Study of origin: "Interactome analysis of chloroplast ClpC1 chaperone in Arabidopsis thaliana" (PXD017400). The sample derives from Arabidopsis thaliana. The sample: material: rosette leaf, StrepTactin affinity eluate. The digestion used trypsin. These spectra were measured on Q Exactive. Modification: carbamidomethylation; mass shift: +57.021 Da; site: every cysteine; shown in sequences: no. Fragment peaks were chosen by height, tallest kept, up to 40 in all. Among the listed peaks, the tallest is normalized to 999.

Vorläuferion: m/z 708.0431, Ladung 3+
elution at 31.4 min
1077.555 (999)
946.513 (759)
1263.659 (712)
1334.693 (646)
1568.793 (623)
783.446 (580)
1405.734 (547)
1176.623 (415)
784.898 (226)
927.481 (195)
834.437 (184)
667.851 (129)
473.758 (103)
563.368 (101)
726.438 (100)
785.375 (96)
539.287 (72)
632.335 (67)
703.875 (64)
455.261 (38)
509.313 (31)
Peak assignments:
ion	m/z
b5	455.26
y7(2+)	473.76
y8(2+)	539.29
y4	563.37
y10(2+)	632.34
y11(2+)	667.85
y5	726.44
y6	783.45
y13(2+)	784.90
y14(2+)	834.44
b10	946.51
y8	1077.56
b12	1176.62
y10	1263.66
y11	1334.69
y12	1405.73
y13	1568.79
Best candidate: LGVGQVYAASVMYGYFLKR, probability 99%
PTMs: none
Chemical formula: C100H152N24O25S
Calculated mass: 2121.1081 Da
Precursor error: -0.3 ppm
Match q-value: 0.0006
Neutral mass: 2121.107 Da
Residues the ladder does not order: L1-Q5, F16-R19